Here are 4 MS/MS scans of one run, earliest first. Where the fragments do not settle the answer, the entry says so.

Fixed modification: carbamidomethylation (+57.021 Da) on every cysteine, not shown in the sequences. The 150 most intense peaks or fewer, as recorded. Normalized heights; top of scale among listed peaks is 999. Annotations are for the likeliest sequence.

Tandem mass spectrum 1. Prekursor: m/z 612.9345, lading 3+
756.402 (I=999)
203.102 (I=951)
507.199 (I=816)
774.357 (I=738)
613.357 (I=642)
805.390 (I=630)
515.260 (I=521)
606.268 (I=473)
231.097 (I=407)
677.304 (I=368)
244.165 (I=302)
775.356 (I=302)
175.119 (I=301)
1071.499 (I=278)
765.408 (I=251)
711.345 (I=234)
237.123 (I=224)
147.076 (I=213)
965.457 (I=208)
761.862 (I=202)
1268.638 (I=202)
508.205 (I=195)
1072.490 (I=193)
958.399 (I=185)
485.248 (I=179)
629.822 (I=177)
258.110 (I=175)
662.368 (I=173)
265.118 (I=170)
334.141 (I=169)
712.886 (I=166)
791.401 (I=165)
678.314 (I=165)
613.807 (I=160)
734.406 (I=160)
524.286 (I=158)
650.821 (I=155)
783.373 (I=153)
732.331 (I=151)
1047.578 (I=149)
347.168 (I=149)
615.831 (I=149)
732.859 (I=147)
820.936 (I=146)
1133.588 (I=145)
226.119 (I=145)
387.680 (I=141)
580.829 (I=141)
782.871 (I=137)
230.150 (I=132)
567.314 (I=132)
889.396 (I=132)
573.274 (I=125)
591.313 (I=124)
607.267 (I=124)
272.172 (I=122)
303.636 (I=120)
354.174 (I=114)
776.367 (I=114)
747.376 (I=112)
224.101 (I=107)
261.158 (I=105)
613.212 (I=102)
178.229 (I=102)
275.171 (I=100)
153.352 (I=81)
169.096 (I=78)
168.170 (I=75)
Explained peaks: 175.119 [y1 +R], 347.168 [y3 +GD], 507.199 [y4 +C], 606.268 [y5 +V], 303.636 [y5(2+)], 677.304 [y6 +A], 774.357 [y7 +P], 387.680 [y7(2+)], 958.399 [y9-H3PO4], 1071.499 [y10-H3PO4], 650.821 [y12-H3PO4(2+)], 782.871 [y14-H3PO4(2+)], 258.110 [b3-H2O], 965.457 [b9-H3PO4], 147.076 [a2], 508.205 [y4 M+1], 607.267 [y5 M+1], 678.314 [y6 M+1], 775.356 [y7 M+1], 783.373 [y14-H3PO4(2+) M+1]
Assignment: SSTYTKLS[+79.9663]DPAVCGDR, very likely
Intensity explained: 34%
Bonds covered: 6 of 15

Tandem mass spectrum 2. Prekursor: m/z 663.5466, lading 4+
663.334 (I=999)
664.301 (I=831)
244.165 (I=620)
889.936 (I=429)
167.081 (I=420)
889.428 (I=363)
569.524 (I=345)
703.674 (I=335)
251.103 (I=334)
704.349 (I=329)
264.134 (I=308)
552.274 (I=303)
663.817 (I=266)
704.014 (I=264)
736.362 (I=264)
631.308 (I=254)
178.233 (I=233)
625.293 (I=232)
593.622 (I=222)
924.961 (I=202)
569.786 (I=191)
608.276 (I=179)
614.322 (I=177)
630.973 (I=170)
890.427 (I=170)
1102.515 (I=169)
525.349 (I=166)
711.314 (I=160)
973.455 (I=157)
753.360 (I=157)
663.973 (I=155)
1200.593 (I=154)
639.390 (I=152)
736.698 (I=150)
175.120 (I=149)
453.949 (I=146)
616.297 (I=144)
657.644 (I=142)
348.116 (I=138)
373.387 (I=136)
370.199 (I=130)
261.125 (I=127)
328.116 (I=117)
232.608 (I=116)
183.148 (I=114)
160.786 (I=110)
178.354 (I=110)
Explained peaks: 244.165 [y2 +PK], 525.349 [y5 +APL], 639.390 [y6 +N], 1200.593 [y11], 889.428 [y16(2+)], 924.961 [y17(2+) +A], 703.674 [y19(3+) +PY], 552.274 [y20(4+) +P], 348.116 [b3-H3PO4], 251.103 [a2], 704.014 [y19(3+) M+1], 704.349 [y19(3+) M+2], 889.936 [y16(2+) M+1]
Assignment: DYS[+79.9663]PPYAPSHQQYSSSHNAPLPK, likely / DYSPPY[+79.9663]APSHQQYSSSHNAPLPK, long shot
Same sequence; the site is what is uncertain.

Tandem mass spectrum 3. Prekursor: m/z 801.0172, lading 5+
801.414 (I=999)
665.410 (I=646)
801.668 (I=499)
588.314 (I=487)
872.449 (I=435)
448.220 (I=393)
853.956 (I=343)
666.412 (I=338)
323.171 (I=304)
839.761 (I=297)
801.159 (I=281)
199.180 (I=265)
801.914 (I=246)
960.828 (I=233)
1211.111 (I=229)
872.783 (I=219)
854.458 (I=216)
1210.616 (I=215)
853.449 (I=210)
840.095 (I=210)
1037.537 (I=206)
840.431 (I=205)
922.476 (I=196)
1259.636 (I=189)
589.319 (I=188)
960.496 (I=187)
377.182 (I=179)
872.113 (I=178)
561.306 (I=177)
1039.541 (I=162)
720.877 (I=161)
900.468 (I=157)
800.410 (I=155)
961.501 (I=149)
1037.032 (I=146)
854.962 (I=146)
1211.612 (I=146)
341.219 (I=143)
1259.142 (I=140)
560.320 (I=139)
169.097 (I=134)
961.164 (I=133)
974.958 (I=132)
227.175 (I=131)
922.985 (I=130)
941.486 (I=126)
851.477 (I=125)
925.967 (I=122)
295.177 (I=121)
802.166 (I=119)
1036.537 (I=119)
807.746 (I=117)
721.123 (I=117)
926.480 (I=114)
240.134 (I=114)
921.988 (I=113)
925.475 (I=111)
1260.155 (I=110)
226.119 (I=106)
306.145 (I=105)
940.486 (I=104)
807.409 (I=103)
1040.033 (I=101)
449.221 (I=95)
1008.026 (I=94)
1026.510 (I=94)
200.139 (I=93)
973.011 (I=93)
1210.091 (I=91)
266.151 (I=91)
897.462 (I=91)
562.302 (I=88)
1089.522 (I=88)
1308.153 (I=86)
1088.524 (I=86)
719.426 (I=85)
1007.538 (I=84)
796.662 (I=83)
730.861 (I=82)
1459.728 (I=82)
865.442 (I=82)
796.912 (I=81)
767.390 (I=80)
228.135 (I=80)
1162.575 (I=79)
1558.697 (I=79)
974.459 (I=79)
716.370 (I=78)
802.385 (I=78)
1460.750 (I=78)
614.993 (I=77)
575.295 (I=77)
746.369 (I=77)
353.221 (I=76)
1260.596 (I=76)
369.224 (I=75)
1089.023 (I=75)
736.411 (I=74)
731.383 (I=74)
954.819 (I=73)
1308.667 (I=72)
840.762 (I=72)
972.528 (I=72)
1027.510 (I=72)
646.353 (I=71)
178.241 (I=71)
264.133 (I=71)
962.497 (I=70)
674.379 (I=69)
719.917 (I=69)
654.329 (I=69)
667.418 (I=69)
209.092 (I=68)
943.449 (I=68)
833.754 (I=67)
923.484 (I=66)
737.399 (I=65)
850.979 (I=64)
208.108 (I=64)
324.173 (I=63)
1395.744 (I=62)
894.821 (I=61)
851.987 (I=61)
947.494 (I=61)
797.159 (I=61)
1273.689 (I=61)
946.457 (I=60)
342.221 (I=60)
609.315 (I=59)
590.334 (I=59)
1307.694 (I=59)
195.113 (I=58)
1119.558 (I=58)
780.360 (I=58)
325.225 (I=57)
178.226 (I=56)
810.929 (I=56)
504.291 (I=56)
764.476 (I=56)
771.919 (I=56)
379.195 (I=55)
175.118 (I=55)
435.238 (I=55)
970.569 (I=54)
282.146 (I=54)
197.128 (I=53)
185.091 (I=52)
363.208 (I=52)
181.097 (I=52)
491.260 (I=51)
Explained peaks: 175.118 [y1 +R], 369.224 [y3 +PP], 665.410 [y6 +PAK], 764.476 [y7 +V], 719.426 [y14(2+)], 737.399 [y21(3+)], 209.092 [b2 +[-17.0265]-QP], 306.145 [b3 +P], 377.182 [b4 +A], 448.220 [b5 +A], 561.306 [b6 +L], 674.379 [b7 +I], 970.569 [b10 +KPA], 767.390 [b23(3+)], 850.979 [y17-H3PO4(2+)], 181.097 [a2], 449.221 [b5 M+1], 666.412 [y6 M+1], 667.418 [y6 M+2], 851.477 [y17-H3PO4(2+) M+1]
Assignment: [-17.0265]-QPPAALIKPASS[+79.9663]PPSQSASPVKPPS[+79.9663]PGTPALHVPAKPPR, long shot / [-17.0265]-QPPAALIKPAS[+79.9663]SPPSQSASPVKPPS[+79.9663]PGTPALHVPAKPPR, long shot / [-17.0265]-QPPAALIKPASSPPSQSAS[+79.9663]PVKPPS[+79.9663]PGTPALHVPAKPPR, long shot / [-17.0265]-QPPAALIKPASS[+79.9663]PPSQSAS[+79.9663]PVKPPSPGTPALHVPAKPPR, long shot
Same sequence; the site is what is uncertain.

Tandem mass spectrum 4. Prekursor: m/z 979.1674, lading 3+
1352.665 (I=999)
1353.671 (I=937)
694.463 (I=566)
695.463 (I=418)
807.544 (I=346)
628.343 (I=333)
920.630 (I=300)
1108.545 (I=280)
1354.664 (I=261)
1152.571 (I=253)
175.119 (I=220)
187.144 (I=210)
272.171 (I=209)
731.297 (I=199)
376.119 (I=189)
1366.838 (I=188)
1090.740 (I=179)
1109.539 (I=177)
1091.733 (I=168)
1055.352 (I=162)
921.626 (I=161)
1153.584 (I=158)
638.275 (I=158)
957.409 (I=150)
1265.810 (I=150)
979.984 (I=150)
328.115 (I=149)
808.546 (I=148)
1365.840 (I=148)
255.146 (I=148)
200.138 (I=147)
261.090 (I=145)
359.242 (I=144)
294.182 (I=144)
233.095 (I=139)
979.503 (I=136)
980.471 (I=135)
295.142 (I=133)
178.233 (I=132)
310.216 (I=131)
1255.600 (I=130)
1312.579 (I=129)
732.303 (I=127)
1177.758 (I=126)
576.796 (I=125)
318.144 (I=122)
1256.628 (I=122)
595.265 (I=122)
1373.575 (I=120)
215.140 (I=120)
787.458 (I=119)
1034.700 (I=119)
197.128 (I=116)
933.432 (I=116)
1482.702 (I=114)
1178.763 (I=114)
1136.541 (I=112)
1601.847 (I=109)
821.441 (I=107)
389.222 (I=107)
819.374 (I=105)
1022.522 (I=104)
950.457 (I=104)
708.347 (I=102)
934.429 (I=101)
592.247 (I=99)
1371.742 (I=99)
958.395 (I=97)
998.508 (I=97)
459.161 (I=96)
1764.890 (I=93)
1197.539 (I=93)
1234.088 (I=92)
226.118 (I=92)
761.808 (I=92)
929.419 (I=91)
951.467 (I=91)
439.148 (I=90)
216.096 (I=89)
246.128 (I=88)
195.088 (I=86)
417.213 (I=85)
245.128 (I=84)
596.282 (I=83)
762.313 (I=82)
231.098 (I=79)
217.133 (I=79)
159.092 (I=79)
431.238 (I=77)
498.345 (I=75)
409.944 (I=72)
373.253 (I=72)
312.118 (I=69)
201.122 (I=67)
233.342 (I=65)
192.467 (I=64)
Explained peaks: 175.119 [y1 +R], 272.171 [y2 +P], 498.345 [y4 +LL], 694.463 [y6 +PV], 807.544 [y7 +L], 920.630 [y8 +L], 1090.740 [y10 +GL], 1177.758 [y11 +S], 1365.840 [y13 +TS], 1055.352 [b9], 255.146 [y2-NH3], 731.297 [b7-H3PO4], 957.409 [b9-H3PO4], 1373.575 [b13-H3PO4], 318.144 [PGY internal], 417.213 [PGYV internal], 695.463 [y6 M+1], 732.303 [b7-H3PO4 M+1], 808.546 [y7 M+1], 921.626 [y8 M+1], 1178.763 [y11 M+1], 1366.838 [y13 M+1]
Assignment: SDSRSES[+79.9663]PEPGYVVTSSGLLLPVLLPR, toss-up / S[+79.9663]DSRSESPEPGYVVTSSGLLLPVLLPR, long shot / SDSRS[+79.9663]ESPEPGYVVTSSGLLLPVLLPR, long shot / SDS[+79.9663]RSESPEPGYVVTSSGLLLPVLLPR, long shot
Same sequence; the site is what is uncertain.

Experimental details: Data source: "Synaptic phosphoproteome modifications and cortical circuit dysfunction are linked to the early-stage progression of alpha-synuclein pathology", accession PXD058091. The biological source of the sample is Mus musculus. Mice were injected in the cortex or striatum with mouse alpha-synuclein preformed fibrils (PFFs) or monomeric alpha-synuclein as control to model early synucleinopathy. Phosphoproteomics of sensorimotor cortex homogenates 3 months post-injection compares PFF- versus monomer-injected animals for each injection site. Protein digestion was performed with trypsin. Spectra were acquired by HCD fragmentation; the instrument was Orbitrap Fusion Lumos.